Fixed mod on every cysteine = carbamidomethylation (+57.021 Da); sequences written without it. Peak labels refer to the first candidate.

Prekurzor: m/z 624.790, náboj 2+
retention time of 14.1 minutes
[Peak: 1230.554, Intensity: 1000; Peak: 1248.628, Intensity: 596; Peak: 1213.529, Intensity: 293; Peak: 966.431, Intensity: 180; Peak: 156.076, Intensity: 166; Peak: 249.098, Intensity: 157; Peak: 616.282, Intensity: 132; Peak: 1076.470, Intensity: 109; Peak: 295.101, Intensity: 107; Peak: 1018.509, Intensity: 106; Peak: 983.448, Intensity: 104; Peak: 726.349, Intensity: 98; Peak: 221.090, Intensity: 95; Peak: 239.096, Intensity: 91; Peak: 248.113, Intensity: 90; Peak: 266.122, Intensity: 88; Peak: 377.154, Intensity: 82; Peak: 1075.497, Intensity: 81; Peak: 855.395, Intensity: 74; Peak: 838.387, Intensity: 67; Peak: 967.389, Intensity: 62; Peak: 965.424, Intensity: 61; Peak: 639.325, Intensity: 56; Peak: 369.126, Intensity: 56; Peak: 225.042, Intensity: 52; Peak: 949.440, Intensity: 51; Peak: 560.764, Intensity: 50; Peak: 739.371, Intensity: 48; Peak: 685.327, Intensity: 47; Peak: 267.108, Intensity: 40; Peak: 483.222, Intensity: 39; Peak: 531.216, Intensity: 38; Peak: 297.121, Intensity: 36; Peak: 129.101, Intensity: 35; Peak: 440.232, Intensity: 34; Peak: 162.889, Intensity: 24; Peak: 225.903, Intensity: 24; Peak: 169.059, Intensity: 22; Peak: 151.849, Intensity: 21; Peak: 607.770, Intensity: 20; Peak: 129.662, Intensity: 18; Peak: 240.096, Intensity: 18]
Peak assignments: 156.076 is y1 +H, 639.325 is y5, 726.349 is y6 +S, 855.395 is y7 +E, 983.448 is y8 +Q, 560.764 is y9(2+) +H, 266.122 is b2 +QH, 965.424 is b8, 483.222 is b8(2+), 267.108 is y2-NH3, 966.431 is y8-NH3, 248.113 is b2-H2O, 249.098 is b2-NH3, 377.154 is b3-NH3, 297.121 is b5-NH3(2+), 1075.497 is b9-H2O, 1076.470 is b9-NH3, 616.282 is parent-NH3(2+)
Top candidate: QHQESLNQQH - 99%
Modified residues: none; Chemical formula: C50H77N19O19; Bonds covered: 7 of 9; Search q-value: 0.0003; Taxon: Drosophila melanogaster; Order taken from the database: L6-Q8

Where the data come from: This sample is of Drosophila melanogaster origin. Affinity purification coupled to mass spectrometry was used to identify proteins associated with four Polycomb Response Element DNA-binding factors (Combgap, Psq, Zeste and Adf1) in Drosophila. Nuclear extracts from S2 cells were immunoprecipitated with polyclonal antibodies against each factor or with non-immune rabbit IgG as a control, each in triplicate. Conditions of this sample: strain: S2 cells; material: nuclear extract; extract: immunoprecipitation eluate. The enzyme used for digestion was trypsin. Instrument of acquisition: Orbitrap Fusion Lumos.